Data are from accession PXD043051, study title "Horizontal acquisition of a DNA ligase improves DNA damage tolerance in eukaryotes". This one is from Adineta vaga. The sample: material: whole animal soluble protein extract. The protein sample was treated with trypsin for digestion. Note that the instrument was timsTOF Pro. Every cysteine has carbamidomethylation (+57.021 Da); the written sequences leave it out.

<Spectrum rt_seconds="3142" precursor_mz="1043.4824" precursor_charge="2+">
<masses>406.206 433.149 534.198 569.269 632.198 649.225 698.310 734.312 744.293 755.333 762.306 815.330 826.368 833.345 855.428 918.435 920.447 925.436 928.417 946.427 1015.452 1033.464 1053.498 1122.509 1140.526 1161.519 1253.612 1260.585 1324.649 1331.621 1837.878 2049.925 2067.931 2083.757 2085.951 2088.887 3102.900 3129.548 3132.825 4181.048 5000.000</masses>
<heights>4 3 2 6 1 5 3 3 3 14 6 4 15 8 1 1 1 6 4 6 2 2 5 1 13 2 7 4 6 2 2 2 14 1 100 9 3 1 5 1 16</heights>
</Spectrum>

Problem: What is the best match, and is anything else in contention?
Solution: CSGQTDLALSQVAGEYGSSR, probability 0.99

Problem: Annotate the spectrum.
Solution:
y4: 406.206
y5: 569.269
y6: 698.310
y7: 755.333
y8: 826.368
y9: 925.436
y10: 1053.498
y11: 1140.526
y12: 1253.612
y13: 1324.649
b4: 433.149
b5: 534.198
b6: 649.225
b7: 762.306
b8: 833.345
b9: 946.427
b10: 1033.464
b11: 1161.519
b12: 1260.585
b13: 1331.621
y11-H2O: 1122.509
b6-NH3: 632.198
b7-H2O: 744.293
b8-H2O: 815.330
b9-H2O: 928.417
b10-H2O: 1015.452
a7: 734.312
a9: 918.435
parent: 2085.951

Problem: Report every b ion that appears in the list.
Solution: b4, b5, b6, b7, b8, b9, b10, b11, b12 and b13.